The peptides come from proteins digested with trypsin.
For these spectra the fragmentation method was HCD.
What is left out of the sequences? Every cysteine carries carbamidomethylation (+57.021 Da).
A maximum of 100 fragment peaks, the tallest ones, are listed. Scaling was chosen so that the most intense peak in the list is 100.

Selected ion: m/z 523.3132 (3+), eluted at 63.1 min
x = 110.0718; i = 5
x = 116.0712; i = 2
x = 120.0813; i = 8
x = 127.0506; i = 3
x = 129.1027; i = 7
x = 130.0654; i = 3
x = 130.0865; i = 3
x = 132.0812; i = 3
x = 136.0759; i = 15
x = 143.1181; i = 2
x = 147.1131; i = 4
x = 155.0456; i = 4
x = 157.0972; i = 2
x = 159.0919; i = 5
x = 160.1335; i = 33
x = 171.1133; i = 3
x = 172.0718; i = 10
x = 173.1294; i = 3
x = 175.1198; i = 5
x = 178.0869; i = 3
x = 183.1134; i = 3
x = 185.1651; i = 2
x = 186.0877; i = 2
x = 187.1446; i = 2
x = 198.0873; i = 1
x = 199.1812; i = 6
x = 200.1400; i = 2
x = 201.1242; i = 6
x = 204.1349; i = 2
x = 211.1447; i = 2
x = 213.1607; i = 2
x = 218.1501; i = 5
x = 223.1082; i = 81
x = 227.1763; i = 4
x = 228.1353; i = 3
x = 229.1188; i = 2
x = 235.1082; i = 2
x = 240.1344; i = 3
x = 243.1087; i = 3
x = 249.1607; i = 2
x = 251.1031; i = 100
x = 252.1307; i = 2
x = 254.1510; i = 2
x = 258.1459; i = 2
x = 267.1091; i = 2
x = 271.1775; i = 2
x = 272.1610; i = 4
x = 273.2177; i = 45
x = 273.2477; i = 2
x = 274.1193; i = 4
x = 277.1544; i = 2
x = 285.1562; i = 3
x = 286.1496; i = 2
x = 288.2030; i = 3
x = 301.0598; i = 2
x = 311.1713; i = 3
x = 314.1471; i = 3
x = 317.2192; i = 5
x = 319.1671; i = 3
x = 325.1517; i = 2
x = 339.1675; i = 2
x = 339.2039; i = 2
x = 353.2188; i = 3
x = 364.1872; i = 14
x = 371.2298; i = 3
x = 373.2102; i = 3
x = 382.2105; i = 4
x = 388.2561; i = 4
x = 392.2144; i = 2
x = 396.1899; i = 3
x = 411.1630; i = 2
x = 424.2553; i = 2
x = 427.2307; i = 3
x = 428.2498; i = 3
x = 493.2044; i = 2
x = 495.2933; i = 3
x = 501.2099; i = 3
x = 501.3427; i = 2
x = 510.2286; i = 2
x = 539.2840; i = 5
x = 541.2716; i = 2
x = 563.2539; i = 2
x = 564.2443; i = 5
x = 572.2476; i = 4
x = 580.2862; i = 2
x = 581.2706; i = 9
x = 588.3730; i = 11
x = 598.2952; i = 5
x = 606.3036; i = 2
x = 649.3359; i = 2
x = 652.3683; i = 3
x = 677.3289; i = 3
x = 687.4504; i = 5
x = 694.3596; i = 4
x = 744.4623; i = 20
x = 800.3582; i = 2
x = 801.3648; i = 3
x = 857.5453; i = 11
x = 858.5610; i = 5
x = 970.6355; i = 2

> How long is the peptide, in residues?
It contains 17 residues.

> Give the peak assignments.
147.1131,y1 +K
218.1501,y2 +A
317.2192,y3 +V
388.2561,y4 +A
501.3427,y5 +L
588.3730,y6 +S
744.4623,y8 +GV
857.5453,y9 +L
970.6355,y10 +I
172.0718,b2 +GN
285.1562,b3 +L
598.2952,b7
129.1027,y1-H2O
130.0865,y1-NH3
200.1400,y2-H2O
201.1242,y2-NH3
371.2298,y4-NH3
155.0456,b2-NH3
325.1517,b4-NH3
396.1899,b5-NH3
510.2286,b6-NH3
580.2862,b7-H2O
581.2706,b7-NH3
694.3596,b8-NH3
243.1087,int GAN
254.1510,int SLA-H2O
272.1610,int SLA
314.1471,int GANA

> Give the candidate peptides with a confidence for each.
GNLGANAILGVSLAVAK
Probability: 0.99

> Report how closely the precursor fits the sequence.
The error is +5.4 ppm, given a calculated m/z of 523.3104.

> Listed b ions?
b2, b3 and b7.